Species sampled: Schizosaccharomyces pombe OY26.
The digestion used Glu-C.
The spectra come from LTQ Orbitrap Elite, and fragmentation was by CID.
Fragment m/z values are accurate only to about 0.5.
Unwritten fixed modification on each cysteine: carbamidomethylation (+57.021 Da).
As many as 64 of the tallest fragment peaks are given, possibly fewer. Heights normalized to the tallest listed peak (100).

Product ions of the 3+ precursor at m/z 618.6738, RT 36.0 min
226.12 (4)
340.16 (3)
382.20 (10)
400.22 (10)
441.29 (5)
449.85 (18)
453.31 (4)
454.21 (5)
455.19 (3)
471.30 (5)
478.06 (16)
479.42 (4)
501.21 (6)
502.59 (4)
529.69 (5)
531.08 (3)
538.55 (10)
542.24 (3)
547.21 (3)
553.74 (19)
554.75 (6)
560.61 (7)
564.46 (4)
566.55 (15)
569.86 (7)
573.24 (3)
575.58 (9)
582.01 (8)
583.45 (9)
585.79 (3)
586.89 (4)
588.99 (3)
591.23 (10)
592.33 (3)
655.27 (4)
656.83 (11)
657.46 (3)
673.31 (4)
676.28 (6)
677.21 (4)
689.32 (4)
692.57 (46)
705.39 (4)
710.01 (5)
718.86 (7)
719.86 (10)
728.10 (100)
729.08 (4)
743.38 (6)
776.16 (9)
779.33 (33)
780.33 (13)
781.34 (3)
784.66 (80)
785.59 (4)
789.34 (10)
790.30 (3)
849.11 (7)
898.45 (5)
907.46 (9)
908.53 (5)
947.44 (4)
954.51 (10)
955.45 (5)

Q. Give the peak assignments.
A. y4 (478.06) | y5 +I (591.23) | y7 +ST (779.33) | y8 +K (907.46) | y10++ +NK (575.58) | y11++ +Y (656.83) | y12++ +A (692.57) | y13++ +A (728.10) | y14++ +L (784.66) | b4 (400.22) | b5 +A (471.30) | b6 +A (542.24) | b7 +Y (705.39) | b9 +NK (947.44) | b10++ +K (538.55) | b11++ +S (582.01) | b15++ (776.16) | b4-H2O (382.20) | y5 M+1 (592.33) | y7 M+1 (780.33) | y8 M+1 (908.53)

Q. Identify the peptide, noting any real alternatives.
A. ASKLAAYNKKSTISSRE
Probability correct: 99%
Next best: none close

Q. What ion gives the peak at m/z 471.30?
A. m/z 471.30 is b5: the first 5 residues (ASKLA), charge 1+.

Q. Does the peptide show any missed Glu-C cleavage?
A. Missed sites: 0.

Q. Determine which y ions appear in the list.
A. y4, y5, y7, y8, y10, y11, y12, y13 and y14.

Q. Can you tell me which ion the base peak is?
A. The peak at m/z 728.10 comes from y13++, that is, the last 13 residues (AAYNKKSTISSRE), charge 2+.